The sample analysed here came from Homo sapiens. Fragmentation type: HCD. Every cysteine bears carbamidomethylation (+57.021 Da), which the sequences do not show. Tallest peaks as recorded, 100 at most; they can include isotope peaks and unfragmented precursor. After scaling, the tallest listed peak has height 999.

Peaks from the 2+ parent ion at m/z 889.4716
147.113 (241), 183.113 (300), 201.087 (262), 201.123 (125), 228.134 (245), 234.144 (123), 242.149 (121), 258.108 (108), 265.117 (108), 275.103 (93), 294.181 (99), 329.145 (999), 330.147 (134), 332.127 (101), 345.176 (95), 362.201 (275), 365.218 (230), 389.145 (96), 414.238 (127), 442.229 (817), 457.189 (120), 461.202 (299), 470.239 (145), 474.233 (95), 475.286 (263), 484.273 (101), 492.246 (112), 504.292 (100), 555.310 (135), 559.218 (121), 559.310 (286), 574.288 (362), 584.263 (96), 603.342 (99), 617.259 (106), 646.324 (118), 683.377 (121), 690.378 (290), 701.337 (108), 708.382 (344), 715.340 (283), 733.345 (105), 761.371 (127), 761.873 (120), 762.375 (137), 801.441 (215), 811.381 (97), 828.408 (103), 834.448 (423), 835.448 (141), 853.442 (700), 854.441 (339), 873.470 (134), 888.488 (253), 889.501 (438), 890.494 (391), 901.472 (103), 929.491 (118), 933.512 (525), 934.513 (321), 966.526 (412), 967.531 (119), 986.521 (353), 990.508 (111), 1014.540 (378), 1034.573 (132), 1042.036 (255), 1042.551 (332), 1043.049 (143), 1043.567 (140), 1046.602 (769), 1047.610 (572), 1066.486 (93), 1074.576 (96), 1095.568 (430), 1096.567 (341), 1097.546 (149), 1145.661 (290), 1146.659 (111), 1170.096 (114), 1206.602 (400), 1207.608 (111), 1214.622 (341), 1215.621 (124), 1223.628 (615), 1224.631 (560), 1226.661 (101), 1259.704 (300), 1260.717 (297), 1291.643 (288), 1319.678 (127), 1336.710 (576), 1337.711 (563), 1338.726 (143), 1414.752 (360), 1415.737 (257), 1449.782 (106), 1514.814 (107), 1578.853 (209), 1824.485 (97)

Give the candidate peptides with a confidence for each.
AEQIIQEIYSQIQSK
Reliability: 99%

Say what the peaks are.
b3 329.145 | b4 442.229 | y7 853.442 | y10 1223.628 | y11 1336.710 | y11 iso1 1337.711 | y10 iso1 1224.631 | y9 1095.568 | y8 966.526 | y10-NH3 1206.602 | y9 iso1 1096.567 | y7 iso1 854.441 | y6 690.378 | y3 362.201 | y4 475.286 | b2 201.087 | y1 147.113 | b5 555.310 | b3 iso1 330.147 | y11-NH3 1319.678 | y2 234.144 | b6 683.377 | y8 iso1 967.531 | internal-IYSQ 492.246 | y10-NH3 iso1 1207.608 | y12 1449.782 | internal-EQII 484.273 | y5 603.342 | y3-NH3 345.176